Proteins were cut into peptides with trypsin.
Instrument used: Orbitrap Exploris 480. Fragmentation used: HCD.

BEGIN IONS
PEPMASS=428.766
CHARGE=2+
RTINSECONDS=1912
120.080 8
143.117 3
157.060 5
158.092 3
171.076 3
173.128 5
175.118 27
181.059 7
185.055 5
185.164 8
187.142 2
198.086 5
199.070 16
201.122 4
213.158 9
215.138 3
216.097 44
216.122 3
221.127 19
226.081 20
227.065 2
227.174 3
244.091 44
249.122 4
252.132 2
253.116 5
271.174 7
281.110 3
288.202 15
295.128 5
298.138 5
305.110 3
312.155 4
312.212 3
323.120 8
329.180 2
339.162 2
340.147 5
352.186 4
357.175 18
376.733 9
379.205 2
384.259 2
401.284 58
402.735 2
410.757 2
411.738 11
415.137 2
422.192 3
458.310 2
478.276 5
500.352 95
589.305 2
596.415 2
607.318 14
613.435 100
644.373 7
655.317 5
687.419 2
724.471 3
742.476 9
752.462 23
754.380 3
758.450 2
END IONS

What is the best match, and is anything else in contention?
NELVILR
Conf.: 99%

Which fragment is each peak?
y5	613.435
y4	500.352
y3	401.284
b2	244.091
a2	216.097
y1	175.118
b2-H2O	226.081
b3	357.175
y2	288.202
y6	742.476
int. LV	213.158
int. LV-CO	185.164
y2-NH3	271.174
b3-NH3	340.147
int. IL	227.174
y6-H2O	724.471
y1-NH3	158.092
b2-NH3	227.065
y3-NH3	384.259
a3	329.180
b3-H2O	339.162
y5-NH3	596.415